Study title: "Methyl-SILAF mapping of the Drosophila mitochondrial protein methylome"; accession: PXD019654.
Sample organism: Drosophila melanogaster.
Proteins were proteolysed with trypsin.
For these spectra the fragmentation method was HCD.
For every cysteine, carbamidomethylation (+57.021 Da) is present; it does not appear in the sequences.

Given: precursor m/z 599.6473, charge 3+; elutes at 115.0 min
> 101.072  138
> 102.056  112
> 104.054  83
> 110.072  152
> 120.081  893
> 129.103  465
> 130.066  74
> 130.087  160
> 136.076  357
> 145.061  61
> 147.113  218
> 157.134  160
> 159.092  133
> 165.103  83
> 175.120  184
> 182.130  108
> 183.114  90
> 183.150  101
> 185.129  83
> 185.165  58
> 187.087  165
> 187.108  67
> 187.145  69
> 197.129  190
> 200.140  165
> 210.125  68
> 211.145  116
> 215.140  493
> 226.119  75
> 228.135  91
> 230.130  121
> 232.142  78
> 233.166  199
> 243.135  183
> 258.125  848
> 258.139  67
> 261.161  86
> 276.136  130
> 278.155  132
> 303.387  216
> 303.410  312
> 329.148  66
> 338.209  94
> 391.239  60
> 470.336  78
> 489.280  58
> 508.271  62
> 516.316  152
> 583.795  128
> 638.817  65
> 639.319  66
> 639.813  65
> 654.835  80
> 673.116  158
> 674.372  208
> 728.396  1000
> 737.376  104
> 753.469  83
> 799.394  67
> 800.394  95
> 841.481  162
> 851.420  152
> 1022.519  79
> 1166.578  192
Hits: {"EILFQSGPNHPWLMK": "very high"}
Modified residues: none
Chemical formula: C84H125N21O21S
Calculated monoisotopic mass: 1795.9080 Da
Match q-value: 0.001
Residues the ladder does not order: E1-I2, L3-Q5, S6-G7, P8-H10, P11-W12
Ion assignments: [(147.11, "y1"), (278.16, "y2"), (391.24, "y3"), (674.37, "y5"), (1022.52, "y8"), (1166.58, "y10"), (583.80, "y10²⁺"), (243.14, "b2"), (129.10, "y1-H2O"), (130.09, "y1-NH3"), (638.82, "y11-H2O²⁺"), (338.21, "b3-H2O"), (102.06, "a1"), (215.14, "a2"), (101.07, "Imm-Q"), (104.05, "Imm-M"), (110.07, "Imm-H"), (120.08, "Imm-F"), (159.09, "Imm-W"), (639.32, "y11-H2O²⁺ isotope")]